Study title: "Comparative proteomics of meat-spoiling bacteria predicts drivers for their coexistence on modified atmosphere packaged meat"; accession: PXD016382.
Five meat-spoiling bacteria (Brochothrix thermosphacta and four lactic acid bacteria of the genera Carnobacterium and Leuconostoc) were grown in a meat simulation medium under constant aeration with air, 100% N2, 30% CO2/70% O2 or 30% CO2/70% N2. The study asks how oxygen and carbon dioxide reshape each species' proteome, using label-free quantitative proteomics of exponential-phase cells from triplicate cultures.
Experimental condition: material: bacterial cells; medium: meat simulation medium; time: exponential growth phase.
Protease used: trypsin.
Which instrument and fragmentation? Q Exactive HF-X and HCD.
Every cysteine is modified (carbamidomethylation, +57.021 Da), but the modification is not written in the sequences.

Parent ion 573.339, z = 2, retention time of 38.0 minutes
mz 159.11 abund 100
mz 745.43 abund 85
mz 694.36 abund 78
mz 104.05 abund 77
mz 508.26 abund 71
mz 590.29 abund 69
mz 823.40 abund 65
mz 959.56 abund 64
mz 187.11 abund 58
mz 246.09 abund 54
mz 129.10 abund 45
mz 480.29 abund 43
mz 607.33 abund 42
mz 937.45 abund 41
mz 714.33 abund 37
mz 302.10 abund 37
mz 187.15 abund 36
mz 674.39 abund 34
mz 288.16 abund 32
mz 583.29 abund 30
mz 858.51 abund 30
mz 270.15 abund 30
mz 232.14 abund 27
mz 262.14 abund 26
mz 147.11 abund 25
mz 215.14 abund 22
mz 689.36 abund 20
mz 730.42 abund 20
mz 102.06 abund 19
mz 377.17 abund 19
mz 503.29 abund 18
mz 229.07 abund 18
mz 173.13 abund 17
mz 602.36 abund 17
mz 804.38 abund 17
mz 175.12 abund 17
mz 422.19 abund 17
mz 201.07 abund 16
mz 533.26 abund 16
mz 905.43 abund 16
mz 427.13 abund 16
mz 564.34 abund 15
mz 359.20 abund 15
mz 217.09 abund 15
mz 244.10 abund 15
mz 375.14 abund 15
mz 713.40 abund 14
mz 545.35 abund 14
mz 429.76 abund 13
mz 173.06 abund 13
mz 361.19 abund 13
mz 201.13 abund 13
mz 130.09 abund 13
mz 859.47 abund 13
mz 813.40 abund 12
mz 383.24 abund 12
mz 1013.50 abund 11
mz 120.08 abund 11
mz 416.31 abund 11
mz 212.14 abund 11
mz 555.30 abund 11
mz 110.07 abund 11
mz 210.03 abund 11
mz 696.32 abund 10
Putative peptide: SVTLAEELRK
Probability correct: 99%
PTMs: none; Formula: C49H88N14O17; Share of listed intensity explained: 35%; Bonds covered: 7 of 9; Species: Carnobacterium maltaromaticum; Precursor neutral mass: 1144.663 Da; Stretches of unproven order: S1-V2, L8-R9
Peak identities: imm. E 102.06, y(1)-H2O 129.10, y(1)-NH3 130.09, y(1) 147.11, a(2) 159.11, b(2) 187.11, b(3)-H2O 270.15, b(3) 288.16, b(4)-H2O 383.24, y(3) 416.31, y(7) 2+ 429.76, y(8) 2+ 480.29, y(4) 545.35, y(5) 674.39, y(6) 745.43, y(7) 858.51, y(8) 959.56
Probably co-isolated: TTHTAAMVTDVGGVDDK, 3+, precursor 573.28. Ions: y(2) 262.14, y(3) 377.17, y(5) 533.26, b(6) 583.29, y(6) 590.29, y(7) 689.36, y(8) 804.38, b(8) 813.40, y(9) 905.43